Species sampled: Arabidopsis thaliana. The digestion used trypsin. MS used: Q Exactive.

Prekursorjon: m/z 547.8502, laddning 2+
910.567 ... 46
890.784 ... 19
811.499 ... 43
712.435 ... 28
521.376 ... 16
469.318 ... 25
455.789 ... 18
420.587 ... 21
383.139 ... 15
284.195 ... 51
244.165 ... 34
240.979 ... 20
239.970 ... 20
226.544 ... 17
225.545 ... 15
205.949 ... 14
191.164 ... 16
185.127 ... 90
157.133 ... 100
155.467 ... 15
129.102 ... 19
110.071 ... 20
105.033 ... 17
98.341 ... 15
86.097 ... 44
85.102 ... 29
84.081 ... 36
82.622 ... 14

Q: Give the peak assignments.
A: 84.081 [imm K-NH3], 86.097 [imm L/I], 129.102 [y1-H2O], 157.133 [a2], 185.127 [b2], 244.165 [y2], 284.195 [b3], 455.789 [y8(2+)], 469.318 [y4], 712.435 [y6], 811.499 [y7], 910.567 [y8]

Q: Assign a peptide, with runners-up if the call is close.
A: AIVVDKPKPK
ID confidence: confident

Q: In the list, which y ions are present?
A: y2, y4, y6, y7 and y8.

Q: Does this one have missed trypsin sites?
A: None present.

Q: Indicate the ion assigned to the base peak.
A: The annotation at m/z 157.133 is a2, which stands for the first 2 residues (AI), charge 1+, minus CO.